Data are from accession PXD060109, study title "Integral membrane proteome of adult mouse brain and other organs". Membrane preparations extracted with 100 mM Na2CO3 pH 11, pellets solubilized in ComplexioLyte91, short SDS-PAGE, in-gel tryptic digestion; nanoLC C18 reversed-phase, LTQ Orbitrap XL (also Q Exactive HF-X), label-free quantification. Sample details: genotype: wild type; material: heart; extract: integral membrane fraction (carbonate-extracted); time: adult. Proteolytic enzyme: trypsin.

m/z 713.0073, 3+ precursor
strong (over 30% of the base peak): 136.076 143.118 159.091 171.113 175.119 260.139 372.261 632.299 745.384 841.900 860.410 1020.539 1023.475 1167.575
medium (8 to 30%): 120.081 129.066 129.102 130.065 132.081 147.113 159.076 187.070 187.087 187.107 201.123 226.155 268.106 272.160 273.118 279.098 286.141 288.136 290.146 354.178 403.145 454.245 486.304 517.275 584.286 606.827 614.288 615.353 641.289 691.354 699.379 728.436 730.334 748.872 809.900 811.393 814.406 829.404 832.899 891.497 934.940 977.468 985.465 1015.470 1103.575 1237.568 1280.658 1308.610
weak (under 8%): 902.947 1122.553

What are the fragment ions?
ion	m/z
imm(Y)	136.076
b2+	159.076
y1+	175.119
b4+	273.118
internal VAD	286.141
y2+	290.146
b5-H2O+	354.178
y4+	517.275
y5-H2O+	614.288
y5+	632.299
b8-H2O+	641.289
b9+	730.334
y6+	745.384
b10-H2O+	811.393
b10+	829.404
y7+	860.410
b12+	1015.470
y8+	1023.475
y10+	1237.568
y11+	1308.610

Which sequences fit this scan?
{"GTGGVDTAAVADVYDIS(+27.99)NIDR": "90%"}

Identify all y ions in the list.
y1, y2, y4, y5, y6, y7, y8, y10 and y11.

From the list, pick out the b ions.
b2, b4, b9, b10 and b12.

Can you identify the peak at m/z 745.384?
The peak at m/z 745.384 is assigned to y6+, which represents the last 6 residues (ISNIDR), charge 1+.